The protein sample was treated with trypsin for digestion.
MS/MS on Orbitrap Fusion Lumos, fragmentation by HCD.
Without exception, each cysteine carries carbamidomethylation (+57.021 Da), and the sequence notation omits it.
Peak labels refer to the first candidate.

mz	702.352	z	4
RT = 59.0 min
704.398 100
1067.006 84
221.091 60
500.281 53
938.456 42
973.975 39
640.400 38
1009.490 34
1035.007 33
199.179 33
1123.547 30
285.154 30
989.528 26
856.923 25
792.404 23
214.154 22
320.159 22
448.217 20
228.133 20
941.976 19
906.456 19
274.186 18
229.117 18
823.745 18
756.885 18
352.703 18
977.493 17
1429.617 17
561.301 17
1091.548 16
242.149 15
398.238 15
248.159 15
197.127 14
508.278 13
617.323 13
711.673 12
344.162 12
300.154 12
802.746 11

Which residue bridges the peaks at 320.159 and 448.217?
Between the peaks lies a gap of 128.058, matching glutamine (Q), for which the residue mass is 128.059.

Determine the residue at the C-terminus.
Lysine, symbol K.

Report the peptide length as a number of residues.
Length: 25 residues.

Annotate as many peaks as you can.
197.127 is VP internal, 214.154 is QL-CO internal, 221.091 is b2, 228.133 is VQ internal, 229.117 is ID internal, 242.149 is QL internal, 248.159 is y2, 285.154 is GVQ internal, 300.154 is IDA internal, 320.159 is b3, 344.162 is PVM(ox) internal, 352.703 is y6++, 398.238 is GVQL internal, 448.217 is b4, 508.278 is y4, 561.301 is b5, 640.400 is y6-CH4SO, 704.398 is y6, 711.673 is y19+++, 756.885 is y13++, 792.404 is y14++, 856.923 is y15++, 906.456 is y16-CH4SO++, 938.456 is y16++, 941.976 is y17-CH4SO++, 973.975 is y17++, 977.493 is y18-CH4SO++, 989.528 is y9, 1009.490 is y18++, 1035.007 is y19-CH4SO++, 1067.006 is y19++, 1091.548 is y20-CH4SO++, 1123.547 is y20++

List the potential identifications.
YGVQLIDAAYEAHEEKGEVPVM(ox)ITK (99%)

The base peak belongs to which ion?
At m/z 704.398 the ion is y6, which denotes the last 6 residues (PVMITK), charge 1+.

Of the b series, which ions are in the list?
b2, b3, b4 and b5.

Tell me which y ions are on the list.
y2, y4, y6, y9, y13, y14, y15, y16, y17, y18, y19 and y20.

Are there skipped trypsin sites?
Total missed: 1 (after K16).